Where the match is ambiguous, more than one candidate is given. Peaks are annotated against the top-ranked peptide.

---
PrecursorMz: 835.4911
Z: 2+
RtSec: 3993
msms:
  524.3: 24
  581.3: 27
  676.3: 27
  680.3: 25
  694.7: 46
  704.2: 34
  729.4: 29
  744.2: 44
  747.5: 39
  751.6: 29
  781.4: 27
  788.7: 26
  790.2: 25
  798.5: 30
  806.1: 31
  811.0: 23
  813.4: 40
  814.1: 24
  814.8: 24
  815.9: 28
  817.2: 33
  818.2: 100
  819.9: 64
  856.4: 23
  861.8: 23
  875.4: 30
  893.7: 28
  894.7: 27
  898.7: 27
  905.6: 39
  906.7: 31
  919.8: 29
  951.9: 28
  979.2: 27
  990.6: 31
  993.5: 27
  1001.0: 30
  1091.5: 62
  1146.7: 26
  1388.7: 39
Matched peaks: {"524.3": "b_5", "581.3": "b_6", "676.3": "y_6", "680.3": "b_7", "729.4": "y_7-H2O", "747.5": "y_7", "751.6": "b_8", "818.2": "y_8", "905.6": "b_10-H2O", "990.6": "y_10", "1146.7": "y_12"}
Sequence: [Formyl]-VVALIGVATAADTLVTK
Estimated confidence: 35%
Also possible: nothing close

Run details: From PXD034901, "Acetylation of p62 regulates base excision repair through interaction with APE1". Material from Homo sapiens was analysed. Conditions of this sample: material: cells; genotype: Flag-p62 K264Q (acetylation-mimic) expression; treatment: pull-down bait Flag-p62-K264Q; extract: Flag-M2 affinity purification. Peptides were generated by digestion with trypsin. The instrument was LTQ Orbitrap Elite, and the fragmentation method was CID. Fragment masses are of low resolution, good to about 0.5 m/z.